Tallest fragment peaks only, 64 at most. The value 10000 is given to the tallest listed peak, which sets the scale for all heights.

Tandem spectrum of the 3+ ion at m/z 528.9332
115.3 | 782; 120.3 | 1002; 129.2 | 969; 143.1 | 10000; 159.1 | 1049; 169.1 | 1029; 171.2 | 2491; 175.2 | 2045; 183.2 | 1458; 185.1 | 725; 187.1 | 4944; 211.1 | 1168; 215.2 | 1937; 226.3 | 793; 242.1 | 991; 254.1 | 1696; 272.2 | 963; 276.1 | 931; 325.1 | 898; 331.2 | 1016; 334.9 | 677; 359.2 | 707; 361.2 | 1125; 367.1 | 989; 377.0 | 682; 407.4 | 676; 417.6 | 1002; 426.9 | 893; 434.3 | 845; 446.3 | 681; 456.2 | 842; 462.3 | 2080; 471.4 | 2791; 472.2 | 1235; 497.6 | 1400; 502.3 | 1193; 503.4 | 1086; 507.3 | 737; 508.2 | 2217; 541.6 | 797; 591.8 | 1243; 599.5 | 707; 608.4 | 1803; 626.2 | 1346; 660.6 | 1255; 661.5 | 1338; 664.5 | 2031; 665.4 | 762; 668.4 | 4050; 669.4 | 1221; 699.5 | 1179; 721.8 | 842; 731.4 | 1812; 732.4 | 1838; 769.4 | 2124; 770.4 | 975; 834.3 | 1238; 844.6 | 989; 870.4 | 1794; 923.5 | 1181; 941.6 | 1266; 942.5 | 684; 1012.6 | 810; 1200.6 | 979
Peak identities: 175.2 = y1 +R, 361.2 = y2 +W, 508.2 = y3 +F, 668.4 = y4 +C[Carbamidomethyl], 334.9 = y4 2+, 769.4 = y5 +T, 870.4 = y6 +T, 471.4 = y7 2+ +A, 1012.6 = y8 +A, 1200.6 = y10 +TS, 171.2 = b2 +GI, 272.2 = b3 +T, 462.3 = y7-H2O 2+, 591.8 = y10-H2O 2+, 143.1 = a2, 120.3 = imm(F), 159.1 = imm(W), 669.4 = y4 13C, 770.4 = y5 13C
Call: GITITSAATTC[Carbamidomethyl]FWR (99%)
Mods: carbamidomethylation on C11
Formula: C70H109N19O21S
Monoisotopic mass: 1583.7766 Da
Precursor mass error: +0.7 ppm
Intensity explained: 43%
Protein match: Elongation factor G (fusA, A9W4P8)
Protein positions: 60-73
Measured neutral mass: 1583.778 Da
Stretches of unproven order: G1-I2, T5-S6

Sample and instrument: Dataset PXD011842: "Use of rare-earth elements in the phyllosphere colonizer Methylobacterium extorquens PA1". Source organism: Methylorubrum extorquens PA1. Sample details: strain: PA1; material: bacterial cells. Cleaved with trypsin. Fragmentation was carried out by HCD, with Orbitrap Fusion as the instrument. Fragment m/z values are accurate only to about 0.5.